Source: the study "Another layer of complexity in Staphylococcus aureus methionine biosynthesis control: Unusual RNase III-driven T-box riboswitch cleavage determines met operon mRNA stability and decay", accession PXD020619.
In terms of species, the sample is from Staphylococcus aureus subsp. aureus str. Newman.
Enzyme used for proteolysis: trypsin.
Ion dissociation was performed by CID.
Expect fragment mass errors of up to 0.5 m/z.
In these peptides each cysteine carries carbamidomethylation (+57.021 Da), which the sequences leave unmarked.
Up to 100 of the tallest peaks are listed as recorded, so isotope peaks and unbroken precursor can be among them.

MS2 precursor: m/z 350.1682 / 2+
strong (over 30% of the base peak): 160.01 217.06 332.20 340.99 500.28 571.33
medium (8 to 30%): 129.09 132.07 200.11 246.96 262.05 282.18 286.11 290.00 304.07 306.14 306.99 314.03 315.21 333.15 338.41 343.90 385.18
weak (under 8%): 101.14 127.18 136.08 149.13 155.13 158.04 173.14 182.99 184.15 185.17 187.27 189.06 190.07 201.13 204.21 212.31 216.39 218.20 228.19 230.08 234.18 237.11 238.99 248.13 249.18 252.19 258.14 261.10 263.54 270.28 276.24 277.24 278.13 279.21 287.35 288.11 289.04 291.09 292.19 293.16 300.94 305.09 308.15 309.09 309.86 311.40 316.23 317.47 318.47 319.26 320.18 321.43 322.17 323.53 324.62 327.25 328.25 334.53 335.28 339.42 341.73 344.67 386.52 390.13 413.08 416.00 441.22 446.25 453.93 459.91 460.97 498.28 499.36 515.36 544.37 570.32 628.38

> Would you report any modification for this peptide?
Yes - a heavy SILAC label on R7.

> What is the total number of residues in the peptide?
It has 7 residues.

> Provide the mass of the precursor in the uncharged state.
Take the m/z, subtract 1.00728, multiply what remains by 2, and you get 698.322 Da.

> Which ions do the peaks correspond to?
129.09  b2
200.11  b3
286.11  y5^2+
315.21  b4
340.99  p-18^2+
385.18  y3
500.28  y4
571.33  y5

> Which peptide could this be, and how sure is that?
GAADAER[Label:13C(6)15N(4)]
Reliability: 0.99